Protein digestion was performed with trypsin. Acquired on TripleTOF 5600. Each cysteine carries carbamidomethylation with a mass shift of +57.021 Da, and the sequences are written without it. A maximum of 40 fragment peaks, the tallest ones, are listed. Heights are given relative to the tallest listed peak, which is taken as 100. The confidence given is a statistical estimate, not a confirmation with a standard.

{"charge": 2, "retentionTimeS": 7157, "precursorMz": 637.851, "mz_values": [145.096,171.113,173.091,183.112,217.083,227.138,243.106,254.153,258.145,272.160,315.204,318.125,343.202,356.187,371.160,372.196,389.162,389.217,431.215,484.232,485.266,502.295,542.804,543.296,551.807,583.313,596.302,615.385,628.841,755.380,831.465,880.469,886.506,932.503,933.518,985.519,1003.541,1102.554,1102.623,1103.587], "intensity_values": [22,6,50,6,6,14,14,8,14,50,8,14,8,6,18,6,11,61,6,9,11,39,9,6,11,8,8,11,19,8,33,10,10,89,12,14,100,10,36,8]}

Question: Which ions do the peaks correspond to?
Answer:
ion	m/z
a(2)+	145.096
internal AV	171.113
b(2)+	173.091
internal TD	217.083
b(3)-H2O+	254.153
y(2)-NH3+	258.145
b(3)+	272.160
a(4)+	315.204
b(4)+	343.202
y(3)+	389.217
internal TDTI	431.215
y(4)-NH3+	485.266
y(4)+	502.295
y(10)-H2O++	542.804
y(10)-NH3++	543.296
y(10)++	551.807
y(5)+	615.385
precursor-H2O++	628.841
b(8)-H2O+	755.380
y(7)+	831.465
y(8)+	932.503
y(9)-H2O+	985.519
y(9)+	1003.541
y(10)+	1102.623

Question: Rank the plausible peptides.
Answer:
1) TAVATDTILNQK (99%)